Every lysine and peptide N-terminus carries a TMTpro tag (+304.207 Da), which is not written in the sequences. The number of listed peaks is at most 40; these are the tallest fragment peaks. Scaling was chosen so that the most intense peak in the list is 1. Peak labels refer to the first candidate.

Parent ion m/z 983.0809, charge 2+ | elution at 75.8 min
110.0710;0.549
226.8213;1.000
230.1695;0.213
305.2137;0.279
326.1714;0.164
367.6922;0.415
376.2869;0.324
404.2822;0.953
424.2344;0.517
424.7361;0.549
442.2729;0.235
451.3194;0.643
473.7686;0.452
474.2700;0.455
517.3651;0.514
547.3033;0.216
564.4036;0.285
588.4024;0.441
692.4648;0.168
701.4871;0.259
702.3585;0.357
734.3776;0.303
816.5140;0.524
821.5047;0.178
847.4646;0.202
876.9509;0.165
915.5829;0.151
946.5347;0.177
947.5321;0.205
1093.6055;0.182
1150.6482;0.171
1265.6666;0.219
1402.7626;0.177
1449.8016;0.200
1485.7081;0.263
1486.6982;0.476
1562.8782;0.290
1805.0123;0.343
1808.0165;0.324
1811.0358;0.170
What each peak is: 451.32 is y1 +K, 564.40 is y2 +L, 692.46 is y3 +Q, 821.50 is y4 +E, 404.28 is b1 +V, 517.37 is b2 +I, 588.40 is b3 +A, 701.49 is b4 +I, 816.51 is b5 +D, 915.58 is b6 +V, 376.29 is a1, 305.21 is whole tag
Best hit: VIAIDVNDEQLK
Confidence in the match: 99%
PTMs: only the fixed ones | Formula: C75[13C]14H151N17[15N]4O27 | Theoretical neutral mass: 1964.1439 Da | Precursor mass error: +1.7 ppm | Matched intensity: 34% | Cleavages seen: 10 of 11 | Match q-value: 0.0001 | Measured neutral mass: 1964.147 Da
Further peaks fit a co-eluting peptide: HYEIVFMVHPDQSEQVPGMIER, charge 3, m/z 982.49; its peaks: 702.36 is y6, 734.38 is b3, 847.46 is b4, 946.53 is b5, 1093.61 is b6, 1485.71 is y13

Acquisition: Enzyme: trypsin. Instrument of acquisition: Orbitrap Fusion Lumos.